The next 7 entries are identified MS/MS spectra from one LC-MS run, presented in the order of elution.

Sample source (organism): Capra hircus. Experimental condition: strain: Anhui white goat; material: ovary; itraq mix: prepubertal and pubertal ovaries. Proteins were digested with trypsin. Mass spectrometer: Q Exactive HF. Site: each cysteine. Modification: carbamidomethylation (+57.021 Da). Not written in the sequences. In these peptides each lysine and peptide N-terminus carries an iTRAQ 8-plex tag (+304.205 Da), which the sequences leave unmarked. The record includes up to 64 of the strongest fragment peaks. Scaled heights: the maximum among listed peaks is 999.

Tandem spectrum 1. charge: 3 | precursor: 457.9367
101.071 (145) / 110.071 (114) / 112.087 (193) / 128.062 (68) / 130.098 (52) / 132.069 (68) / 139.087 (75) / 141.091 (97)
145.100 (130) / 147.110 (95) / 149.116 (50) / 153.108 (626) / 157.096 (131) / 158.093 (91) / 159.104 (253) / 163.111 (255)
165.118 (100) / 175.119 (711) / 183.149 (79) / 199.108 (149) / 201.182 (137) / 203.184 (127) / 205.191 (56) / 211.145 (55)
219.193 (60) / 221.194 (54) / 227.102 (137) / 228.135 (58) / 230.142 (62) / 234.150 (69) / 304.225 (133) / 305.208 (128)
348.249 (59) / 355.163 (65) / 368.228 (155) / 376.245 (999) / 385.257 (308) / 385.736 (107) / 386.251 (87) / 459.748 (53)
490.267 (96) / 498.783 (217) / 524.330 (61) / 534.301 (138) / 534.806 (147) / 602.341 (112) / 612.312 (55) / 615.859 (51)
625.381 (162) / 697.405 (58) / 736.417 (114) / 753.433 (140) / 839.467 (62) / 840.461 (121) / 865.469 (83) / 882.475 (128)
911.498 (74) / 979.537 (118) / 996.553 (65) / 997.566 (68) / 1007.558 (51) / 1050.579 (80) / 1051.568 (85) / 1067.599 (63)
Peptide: APEQTRPLR
Posterior probability: 95%
Intensity explained: 54%
Bond coverage: 4 of 8
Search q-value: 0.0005
Interpreted peaks:
101.071 (145) (imm. Q) / 110.071 (114) (unknown) / 112.087 (193) (imm. R-NH3) / 128.062 (68) (unknown) / 130.098 (52) (unknown) / 132.069 (68) (unknown) / 139.087 (75) (unknown) / 141.091 (97) (unknown)
145.100 (130) (unknown) / 147.110 (95) (unknown) / 149.116 (50) (unknown) / 153.108 (626) (unknown) / 157.096 (131) (unknown) / 158.093 (91) (y1-NH3) / 159.104 (253) (unknown) / 163.111 (255) (unknown)
165.118 (100) (unknown) / 175.119 (711) (y1) / 183.149 (79) (int(PL-CO)) / 199.108 (149) (int(PE-CO)) / 201.182 (137) (unknown) / 203.184 (127) (unknown) / 205.191 (56) (unknown) / 211.145 (55) (int(PL))
219.193 (60) (unknown) / 221.194 (54) (unknown) / 227.102 (137) (int(PE)) / 228.135 (58) (unknown) / 230.142 (62) (unknown) / 234.150 (69) (unknown) / 304.225 (133) (unknown) / 305.208 (128) (unknown)
348.249 (59) (a1) / 355.163 (65) (int(PEQ)) / 368.228 (155) (y3-NH3) / 376.245 (999) (b1) / 385.257 (308) (y3) / 385.736 (107) (y6^2) / 386.251 (87) (unknown) / 459.748 (53) (unknown)
490.267 (96) (y8-NH3^2) / 498.783 (217) (y8^2) / 524.330 (61) (y4-NH3) / 534.301 (138) (b7-NH3^2) / 534.806 (147) (b7-NH3^2 iso1) / 602.341 (112) (b3) / 612.312 (55) (int(PEQTR)) / 615.859 (51) (unknown)
625.381 (162) (y5-NH3) / 697.405 (58) (unknown) / 736.417 (114) (unknown) / 753.433 (140) (y6-NH3) / 839.467 (62) (unknown) / 840.461 (121) (unknown) / 865.469 (83) (unknown) / 882.475 (128) (y7-NH3)
911.498 (74) (unknown) / 979.537 (118) (y8-NH3) / 996.553 (65) (y8) / 997.566 (68) (unknown) / 1007.558 (51) (unknown) / 1050.579 (80) (unknown) / 1051.568 (85) (unknown) / 1067.599 (63) (unknown)

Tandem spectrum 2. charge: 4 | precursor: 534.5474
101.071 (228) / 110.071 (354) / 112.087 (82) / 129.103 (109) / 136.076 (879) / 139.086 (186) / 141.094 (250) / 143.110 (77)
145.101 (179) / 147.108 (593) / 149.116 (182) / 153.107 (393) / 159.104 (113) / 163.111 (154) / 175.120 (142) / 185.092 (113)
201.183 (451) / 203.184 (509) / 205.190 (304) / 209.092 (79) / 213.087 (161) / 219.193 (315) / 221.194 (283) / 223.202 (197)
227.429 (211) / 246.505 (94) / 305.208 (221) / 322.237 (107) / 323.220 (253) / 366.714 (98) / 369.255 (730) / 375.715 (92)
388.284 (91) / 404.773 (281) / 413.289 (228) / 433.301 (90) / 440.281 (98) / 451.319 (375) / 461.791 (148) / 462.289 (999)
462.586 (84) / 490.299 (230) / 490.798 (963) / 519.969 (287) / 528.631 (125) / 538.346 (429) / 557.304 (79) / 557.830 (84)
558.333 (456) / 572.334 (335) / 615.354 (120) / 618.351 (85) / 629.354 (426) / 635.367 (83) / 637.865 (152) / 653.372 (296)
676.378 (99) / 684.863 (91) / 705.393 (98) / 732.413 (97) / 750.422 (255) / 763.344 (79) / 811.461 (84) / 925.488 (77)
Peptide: KADGYNQPDSK
Posterior probability: 99%
Intensity explained: 47%
Bond coverage: 10 of 10
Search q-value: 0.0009
Interpreted peaks:
101.071 (228) (imm. Q) / 110.071 (354) (unknown) / 112.087 (82) (unknown) / 129.103 (109) (unknown) / 136.076 (879) (imm. Y) / 139.086 (186) (unknown) / 141.094 (250) (unknown) / 143.110 (77) (unknown)
145.101 (179) (unknown) / 147.108 (593) (unknown) / 149.116 (182) (unknown) / 153.107 (393) (unknown) / 159.104 (113) (unknown) / 163.111 (154) (unknown) / 175.120 (142) (unknown) / 185.092 (113) (int(PD-CO))
201.183 (451) (unknown) / 203.184 (509) (unknown) / 205.190 (304) (unknown) / 209.092 (79) (unknown) / 213.087 (161) (int(PD)) / 219.193 (315) (unknown) / 221.194 (283) (unknown) / 223.202 (197) (unknown)
227.429 (211) (unknown) / 246.505 (94) (unknown) / 305.208 (221) (intact tag) / 322.237 (107) (unknown) / 323.220 (253) (unknown) / 366.714 (98) (y4-H2O^2) / 369.255 (730) (b1^2) / 375.715 (92) (y4^2)
388.284 (91) (unknown) / 404.773 (281) (b2^2) / 413.289 (228) (unknown) / 433.301 (90) (y1-H2O) / 440.281 (98) (unknown) / 451.319 (375) (y1) / 461.791 (148) (unknown) / 462.289 (999) (b3^2)
462.586 (84) (unknown) / 490.299 (230) (unknown) / 490.798 (963) (b4^2) / 519.969 (287) (unknown) / 528.631 (125) (unknown) / 538.346 (429) (y2) / 557.304 (79) (unknown) / 557.830 (84) (unknown)
558.333 (456) (unknown) / 572.334 (335) (b5^2) / 615.354 (120) (unknown) / 618.351 (85) (unknown) / 629.354 (426) (b6^2) / 635.367 (83) (y3-H2O) / 637.865 (152) (unknown) / 653.372 (296) (y3)
676.378 (99) (unknown) / 684.863 (91) (b7-NH3^2) / 705.393 (98) (unknown) / 732.413 (97) (y4-H2O) / 750.422 (255) (y4) / 763.344 (79) (unknown) / 811.461 (84) (unknown) / 925.488 (77) (unknown)

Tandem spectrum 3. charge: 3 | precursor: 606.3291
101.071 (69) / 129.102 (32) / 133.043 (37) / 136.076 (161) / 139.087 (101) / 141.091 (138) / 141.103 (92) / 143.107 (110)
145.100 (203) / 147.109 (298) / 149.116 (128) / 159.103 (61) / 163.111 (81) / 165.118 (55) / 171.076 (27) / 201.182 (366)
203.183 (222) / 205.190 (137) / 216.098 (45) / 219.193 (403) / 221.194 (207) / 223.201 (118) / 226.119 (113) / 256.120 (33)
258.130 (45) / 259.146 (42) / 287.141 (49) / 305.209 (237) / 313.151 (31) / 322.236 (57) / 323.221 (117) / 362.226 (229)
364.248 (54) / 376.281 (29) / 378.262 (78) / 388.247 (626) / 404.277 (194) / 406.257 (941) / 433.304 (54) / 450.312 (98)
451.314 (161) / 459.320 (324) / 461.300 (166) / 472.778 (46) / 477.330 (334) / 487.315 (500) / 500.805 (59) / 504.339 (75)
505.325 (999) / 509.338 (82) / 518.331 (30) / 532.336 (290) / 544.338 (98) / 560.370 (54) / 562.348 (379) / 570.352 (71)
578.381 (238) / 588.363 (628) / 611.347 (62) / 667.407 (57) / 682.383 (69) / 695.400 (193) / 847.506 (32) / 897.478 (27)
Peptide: VQYPQSQACK
Posterior probability: 90%
Intensity explained: 15%
Bond coverage: 7 of 9
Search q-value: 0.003
Interpreted peaks:
101.071 (69) (imm. Q) / 129.102 (32) (unknown) / 133.043 (37) (imm. C(cam)) / 136.076 (161) (imm. Y) / 139.087 (101) (unknown) / 141.091 (138) (unknown) / 141.103 (92) (unknown) / 143.107 (110) (unknown)
145.100 (203) (unknown) / 147.109 (298) (unknown) / 149.116 (128) (unknown) / 159.103 (61) (unknown) / 163.111 (81) (unknown) / 165.118 (55) (unknown) / 171.076 (27) (unknown) / 201.182 (366) (unknown)
203.183 (222) (unknown) / 205.190 (137) (unknown) / 216.098 (45) (unknown) / 219.193 (403) (unknown) / 221.194 (207) (unknown) / 223.201 (118) (unknown) / 226.119 (113) (unknown) / 256.120 (33) (unknown)
258.130 (45) (unknown) / 259.146 (42) (unknown) / 287.141 (49) (unknown) / 305.209 (237) (intact tag) / 313.151 (31) (unknown) / 322.236 (57) (unknown) / 323.221 (117) (unknown) / 362.226 (229) (unknown)
364.248 (54) (unknown) / 376.281 (29) (a1) / 378.262 (78) (unknown) / 388.247 (626) (unknown) / 404.277 (194) (b1) / 406.257 (941) (unknown) / 433.304 (54) (y1-H2O) / 450.312 (98) (unknown)
451.314 (161) (y1) / 459.320 (324) (unknown) / 461.300 (166) (unknown) / 472.778 (46) (unknown) / 477.330 (334) (unknown) / 487.315 (500) (unknown) / 500.805 (59) (unknown) / 504.339 (75) (a2)
505.325 (999) (unknown) / 509.338 (82) (unknown) / 518.331 (30) (unknown) / 532.336 (290) (b2) / 544.338 (98) (unknown) / 560.370 (54) (unknown) / 562.348 (379) (unknown) / 570.352 (71) (unknown)
578.381 (238) (unknown) / 588.363 (628) (unknown) / 611.347 (62) (y2) / 667.407 (57) (a3) / 682.383 (69) (y3) / 695.400 (193) (b3) / 847.506 (32) (unknown) / 897.478 (27) (y5)

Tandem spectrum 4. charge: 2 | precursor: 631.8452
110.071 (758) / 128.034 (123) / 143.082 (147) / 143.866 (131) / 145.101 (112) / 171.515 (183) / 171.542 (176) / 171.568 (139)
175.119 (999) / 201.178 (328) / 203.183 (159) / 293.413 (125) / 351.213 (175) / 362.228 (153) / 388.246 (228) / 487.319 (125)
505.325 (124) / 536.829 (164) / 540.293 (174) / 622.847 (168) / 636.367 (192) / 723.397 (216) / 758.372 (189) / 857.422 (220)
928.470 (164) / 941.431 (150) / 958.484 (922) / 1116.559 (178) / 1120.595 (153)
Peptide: TVMSHLDR
Posterior probability: 95%
Intensity explained: 45%
Bond coverage: 5 of 7
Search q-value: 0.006
Interpreted peaks:
110.071 (758) (imm. H) / 128.034 (123) (unknown) / 143.082 (147) (unknown) / 143.866 (131) (unknown) / 145.101 (112) (unknown) / 171.515 (183) (unknown) / 171.542 (176) (unknown) / 171.568 (139) (unknown)
175.119 (999) (y1) / 201.178 (328) (unknown) / 203.183 (159) (unknown) / 293.413 (125) (unknown) / 351.213 (175) (unknown) / 362.228 (153) (unknown) / 388.246 (228) (unknown) / 487.319 (125) (b2-H2O)
505.325 (124) (b2) / 536.829 (164) (unknown) / 540.293 (174) (y4) / 622.847 (168) (precursor-H2O^2) / 636.367 (192) (b3) / 723.397 (216) (b4) / 758.372 (189) (y6) / 857.422 (220) (y7)
928.470 (164) (unknown) / 941.431 (150) (unknown) / 958.484 (922) (unknown) / 1116.559 (178) (unknown) / 1120.595 (153) (unknown)

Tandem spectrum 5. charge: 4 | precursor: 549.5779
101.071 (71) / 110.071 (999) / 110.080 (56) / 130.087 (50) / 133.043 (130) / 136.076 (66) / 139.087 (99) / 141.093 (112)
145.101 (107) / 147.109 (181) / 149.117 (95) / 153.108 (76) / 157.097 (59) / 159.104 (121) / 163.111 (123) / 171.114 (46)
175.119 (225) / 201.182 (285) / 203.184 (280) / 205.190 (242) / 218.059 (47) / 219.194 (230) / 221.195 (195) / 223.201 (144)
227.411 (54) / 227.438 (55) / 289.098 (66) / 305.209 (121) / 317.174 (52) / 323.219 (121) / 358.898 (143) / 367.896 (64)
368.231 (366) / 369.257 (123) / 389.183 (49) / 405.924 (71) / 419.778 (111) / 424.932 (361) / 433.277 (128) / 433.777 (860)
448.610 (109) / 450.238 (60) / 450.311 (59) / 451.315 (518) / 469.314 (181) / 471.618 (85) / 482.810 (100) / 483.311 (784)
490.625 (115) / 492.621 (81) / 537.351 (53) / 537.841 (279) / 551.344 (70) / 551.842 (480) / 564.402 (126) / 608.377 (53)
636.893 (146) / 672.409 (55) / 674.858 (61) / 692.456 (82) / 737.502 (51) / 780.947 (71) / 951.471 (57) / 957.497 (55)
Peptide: KEVHLGACGALK
Posterior probability: 99%
Intensity explained: 52%
Bond coverage: 10 of 11
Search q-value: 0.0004
Interpreted peaks:
101.071 (71) (unknown) / 110.071 (999) (imm. H) / 110.080 (56) (unknown) / 130.087 (50) (unknown) / 133.043 (130) (imm. C(cam)) / 136.076 (66) (unknown) / 139.087 (99) (unknown) / 141.093 (112) (unknown)
145.101 (107) (unknown) / 147.109 (181) (unknown) / 149.117 (95) (unknown) / 153.108 (76) (unknown) / 157.097 (59) (unknown) / 159.104 (121) (unknown) / 163.111 (123) (unknown) / 171.114 (46) (unknown)
175.119 (225) (unknown) / 201.182 (285) (unknown) / 203.184 (280) (unknown) / 205.190 (242) (unknown) / 218.059 (47) (int(CG)) / 219.194 (230) (unknown) / 221.195 (195) (unknown) / 223.201 (144) (unknown)
227.411 (54) (unknown) / 227.438 (55) (unknown) / 289.098 (66) (unknown) / 305.209 (121) (intact tag) / 317.174 (52) (unknown) / 323.219 (121) (unknown) / 358.898 (143) (unknown) / 367.896 (64) (unknown)
368.231 (366) (b4^3) / 369.257 (123) (b1^2) / 389.183 (49) (unknown) / 405.924 (71) (b5^3) / 419.778 (111) (unknown) / 424.932 (361) (b6^3) / 433.277 (128) (unknown) / 433.777 (860) (b2^2)
448.610 (109) (b7^3) / 450.238 (60) (unknown) / 450.311 (59) (unknown) / 451.315 (518) (y1) / 469.314 (181) (unknown) / 471.618 (85) (unknown) / 482.810 (100) (unknown) / 483.311 (784) (b3^2)
490.625 (115) (unknown) / 492.621 (81) (unknown) / 537.351 (53) (unknown) / 537.841 (279) (unknown) / 551.344 (70) (unknown) / 551.842 (480) (b4^2) / 564.402 (126) (y2) / 608.377 (53) (b5^2)
636.893 (146) (b6^2) / 672.409 (55) (b7^2) / 674.858 (61) (unknown) / 692.456 (82) (y4) / 737.502 (51) (b1) / 780.947 (71) (unknown) / 951.471 (57) (unknown) / 957.497 (55) (unknown)

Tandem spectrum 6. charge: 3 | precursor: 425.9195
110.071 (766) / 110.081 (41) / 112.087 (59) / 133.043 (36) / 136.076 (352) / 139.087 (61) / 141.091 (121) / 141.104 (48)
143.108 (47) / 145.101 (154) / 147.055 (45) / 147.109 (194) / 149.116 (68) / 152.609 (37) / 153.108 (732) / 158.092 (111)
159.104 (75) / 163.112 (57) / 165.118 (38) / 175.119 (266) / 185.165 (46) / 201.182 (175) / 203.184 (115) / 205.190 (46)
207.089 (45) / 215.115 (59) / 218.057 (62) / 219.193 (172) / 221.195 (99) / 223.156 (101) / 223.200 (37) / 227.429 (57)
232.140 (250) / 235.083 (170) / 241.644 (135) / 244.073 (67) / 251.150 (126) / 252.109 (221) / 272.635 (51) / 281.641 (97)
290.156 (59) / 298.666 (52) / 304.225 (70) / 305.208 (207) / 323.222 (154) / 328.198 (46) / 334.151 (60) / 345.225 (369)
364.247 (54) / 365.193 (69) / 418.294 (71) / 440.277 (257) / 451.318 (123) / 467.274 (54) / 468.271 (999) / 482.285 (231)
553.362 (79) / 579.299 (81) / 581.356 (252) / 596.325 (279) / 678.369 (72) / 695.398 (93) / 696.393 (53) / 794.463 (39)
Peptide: YLVNHLGR
Posterior probability: 99%
Intensity explained: 59%
Bond coverage: 7 of 7
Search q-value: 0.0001
Protein's organism: Capra hircus
Interpreted peaks:
110.071 (766) (imm. H) / 110.081 (41) (unknown) / 112.087 (59) (imm. R-NH3) / 133.043 (36) (unknown) / 136.076 (352) (imm. Y) / 139.087 (61) (unknown) / 141.091 (121) (unknown) / 141.104 (48) (unknown)
143.108 (47) (unknown) / 145.101 (154) (unknown) / 147.055 (45) (unknown) / 147.109 (194) (unknown) / 149.116 (68) (unknown) / 152.609 (37) (unknown) / 153.108 (732) (unknown) / 158.092 (111) (y1-NH3)
159.104 (75) (unknown) / 163.112 (57) (unknown) / 165.118 (38) (unknown) / 175.119 (266) (y1) / 185.165 (46) (unknown) / 201.182 (175) (unknown) / 203.184 (115) (unknown) / 205.190 (46) (unknown)
207.089 (45) (unknown) / 215.115 (59) (y2-NH3) / 218.057 (62) (unknown) / 219.193 (172) (unknown) / 221.195 (99) (unknown) / 223.156 (101) (int(HL-CO)) / 223.200 (37) (unknown) / 227.429 (57) (unknown)
232.140 (250) (y2) / 235.083 (170) (unknown) / 241.644 (135) (y4^2) / 244.073 (67) (unknown) / 251.150 (126) (int(HL)) / 252.109 (221) (int(NH)) / 272.635 (51) (unknown) / 281.641 (97) (unknown)
290.156 (59) (y5-NH3^2) / 298.666 (52) (y5^2) / 304.225 (70) (unknown) / 305.208 (207) (unknown) / 323.222 (154) (unknown) / 328.198 (46) (y3-NH3) / 334.151 (60) (unknown) / 345.225 (369) (y3)
364.247 (54) (unknown) / 365.193 (69) (int(NHL)) / 418.294 (71) (unknown) / 440.277 (257) (a1) / 451.318 (123) (unknown) / 467.274 (54) (unknown) / 468.271 (999) (b1) / 482.285 (231) (y4)
553.362 (79) (a2) / 579.299 (81) (y5-NH3) / 581.356 (252) (b2) / 596.325 (279) (y5) / 678.369 (72) (y6-NH3) / 695.398 (93) (y6) / 696.393 (53) (unknown) / 794.463 (39) (b4)

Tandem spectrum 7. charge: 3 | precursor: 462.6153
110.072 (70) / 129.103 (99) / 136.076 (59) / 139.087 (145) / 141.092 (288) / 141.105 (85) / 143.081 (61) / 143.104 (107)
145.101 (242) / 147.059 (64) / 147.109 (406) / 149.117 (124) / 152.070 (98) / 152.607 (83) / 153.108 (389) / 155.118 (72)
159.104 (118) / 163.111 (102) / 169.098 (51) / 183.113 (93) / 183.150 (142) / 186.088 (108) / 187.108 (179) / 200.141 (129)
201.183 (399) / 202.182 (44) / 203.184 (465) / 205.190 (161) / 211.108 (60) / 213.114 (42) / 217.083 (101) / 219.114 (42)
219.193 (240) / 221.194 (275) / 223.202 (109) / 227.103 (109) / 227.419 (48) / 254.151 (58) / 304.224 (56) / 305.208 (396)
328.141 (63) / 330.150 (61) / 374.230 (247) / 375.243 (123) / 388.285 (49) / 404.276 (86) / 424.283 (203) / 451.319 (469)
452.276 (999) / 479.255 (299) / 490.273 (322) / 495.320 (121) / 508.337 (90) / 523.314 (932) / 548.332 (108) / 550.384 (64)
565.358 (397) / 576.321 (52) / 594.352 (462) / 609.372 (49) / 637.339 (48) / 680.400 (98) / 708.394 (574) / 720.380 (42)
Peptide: FAANINK
Posterior probability: 99%
Intensity explained: 40%
Bond coverage: 6 of 6
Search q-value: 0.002
Interpreted peaks:
110.072 (70) (unknown) / 129.103 (99) (unknown) / 136.076 (59) (unknown) / 139.087 (145) (unknown) / 141.092 (288) (unknown) / 141.105 (85) (unknown) / 143.081 (61) (unknown) / 143.104 (107) (unknown)
145.101 (242) (unknown) / 147.059 (64) (unknown) / 147.109 (406) (unknown) / 149.117 (124) (unknown) / 152.070 (98) (unknown) / 152.607 (83) (unknown) / 153.108 (389) (unknown) / 155.118 (72) (unknown)
159.104 (118) (unknown) / 163.111 (102) (unknown) / 169.098 (51) (unknown) / 183.113 (93) (unknown) / 183.150 (142) (unknown) / 186.088 (108) (unknown) / 187.108 (179) (unknown) / 200.141 (129) (unknown)
201.183 (399) (unknown) / 202.182 (44) (unknown) / 203.184 (465) (unknown) / 205.190 (161) (unknown) / 211.108 (60) (unknown) / 213.114 (42) (unknown) / 217.083 (101) (unknown) / 219.114 (42) (unknown)
219.193 (240) (unknown) / 221.194 (275) (unknown) / 223.202 (109) (unknown) / 227.103 (109) (unknown) / 227.419 (48) (unknown) / 254.151 (58) (unknown) / 304.224 (56) (unknown) / 305.208 (396) (intact tag)
328.141 (63) (unknown) / 330.150 (61) (unknown) / 374.230 (247) (unknown) / 375.243 (123) (unknown) / 388.285 (49) (unknown) / 404.276 (86) (unknown) / 424.283 (203) (a1) / 451.319 (469) (y1)
452.276 (999) (b1) / 479.255 (299) (unknown) / 490.273 (322) (unknown) / 495.320 (121) (a2) / 508.337 (90) (unknown) / 523.314 (932) (b2) / 548.332 (108) (y2-NH3) / 550.384 (64) (unknown)
565.358 (397) (y2) / 576.321 (52) (unknown) / 594.352 (462) (b3) / 609.372 (49) (unknown) / 637.339 (48) (unknown) / 680.400 (98) (a4) / 708.394 (574) (b4) / 720.380 (42) (unknown)